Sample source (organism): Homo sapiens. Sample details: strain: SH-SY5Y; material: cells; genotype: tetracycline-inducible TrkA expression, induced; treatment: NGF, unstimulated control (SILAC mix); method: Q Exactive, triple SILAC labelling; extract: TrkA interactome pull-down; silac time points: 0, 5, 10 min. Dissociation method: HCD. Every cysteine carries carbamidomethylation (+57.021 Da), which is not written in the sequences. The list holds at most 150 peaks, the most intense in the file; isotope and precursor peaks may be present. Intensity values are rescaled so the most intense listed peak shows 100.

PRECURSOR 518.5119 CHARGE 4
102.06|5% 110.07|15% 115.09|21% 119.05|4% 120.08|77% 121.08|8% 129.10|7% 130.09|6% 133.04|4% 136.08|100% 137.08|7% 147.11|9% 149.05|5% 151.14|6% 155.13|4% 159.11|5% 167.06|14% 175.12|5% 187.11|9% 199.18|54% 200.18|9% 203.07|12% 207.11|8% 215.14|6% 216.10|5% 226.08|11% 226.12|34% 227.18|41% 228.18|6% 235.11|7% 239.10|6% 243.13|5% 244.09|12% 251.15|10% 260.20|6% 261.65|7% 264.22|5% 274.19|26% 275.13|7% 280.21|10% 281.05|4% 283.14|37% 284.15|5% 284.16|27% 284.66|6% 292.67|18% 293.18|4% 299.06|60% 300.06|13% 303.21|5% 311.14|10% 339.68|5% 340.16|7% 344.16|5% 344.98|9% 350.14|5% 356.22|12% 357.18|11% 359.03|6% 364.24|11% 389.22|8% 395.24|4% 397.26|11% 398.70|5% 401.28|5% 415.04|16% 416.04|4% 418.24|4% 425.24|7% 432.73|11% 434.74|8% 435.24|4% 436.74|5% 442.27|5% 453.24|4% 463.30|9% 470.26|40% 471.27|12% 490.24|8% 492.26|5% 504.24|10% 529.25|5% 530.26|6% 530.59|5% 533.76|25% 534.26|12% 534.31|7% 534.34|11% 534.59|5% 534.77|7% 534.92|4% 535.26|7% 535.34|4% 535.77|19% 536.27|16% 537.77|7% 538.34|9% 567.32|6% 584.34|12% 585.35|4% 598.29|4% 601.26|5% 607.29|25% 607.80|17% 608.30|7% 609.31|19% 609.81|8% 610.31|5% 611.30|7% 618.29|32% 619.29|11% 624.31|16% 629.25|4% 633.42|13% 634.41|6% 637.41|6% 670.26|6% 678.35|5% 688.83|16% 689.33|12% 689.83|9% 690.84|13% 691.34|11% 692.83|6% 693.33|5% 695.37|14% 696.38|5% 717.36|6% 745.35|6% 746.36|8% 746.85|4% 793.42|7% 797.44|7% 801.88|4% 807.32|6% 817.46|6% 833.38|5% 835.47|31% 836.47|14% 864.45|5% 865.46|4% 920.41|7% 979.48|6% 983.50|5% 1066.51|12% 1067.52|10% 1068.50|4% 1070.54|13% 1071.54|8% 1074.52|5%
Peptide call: IIENPQYFSDACVHHIK [almost certain, 99%]
PTMs: only the fixed ones; Precursor error: +9.3 ppm; Explained intensity: 42%; Bonds covered: 14 of 16; From protein: High affinity nerve growth factor receptor (NTRK1, P04629); Stretches of unproven order: C12-V13
What each peak is:
147.11: y1
260.20: y2
397.26: y3
534.31: y4
793.42: y6
864.45: y7
432.73: y7²⁺
979.48: y8
490.24: y8²⁺
1066.51: y9
533.76: y9²⁺
607.29: y10²⁺
688.83: y11²⁺
534.59: y13³⁺
227.18: b2
356.22: b3
470.26: b4
567.32: b5
695.37: b6
129.10: y1-H2O
130.09: y1-NH3
598.29: y10-H2O²⁺
453.24: b4-NH3
678.35: b6-NH3
1074.52: b9-H2O
199.18: a2
442.27: a4
340.16: int(NPQ)
350.14: int(FSD)
357.18: int(IEN)
102.06: imm(E)
110.07: imm(H)
120.08: imm(F)
133.04: imm(C(cam))
136.08: imm(Y)
121.08: imm(F) M+1
137.08: imm(Y) M+1
200.18: a2 M+1
228.18: b2 M+1
471.27: b4 M+1
534.26: y9²⁺ M+1
534.92: y13³⁺ M+1
607.80: y10²⁺ M+1
608.30: y10²⁺ M+2
689.33: y11²⁺ M+1
689.83: y11²⁺ M+2
696.38: b6 M+1
865.46: y7 M+1
1067.52: y9 M+1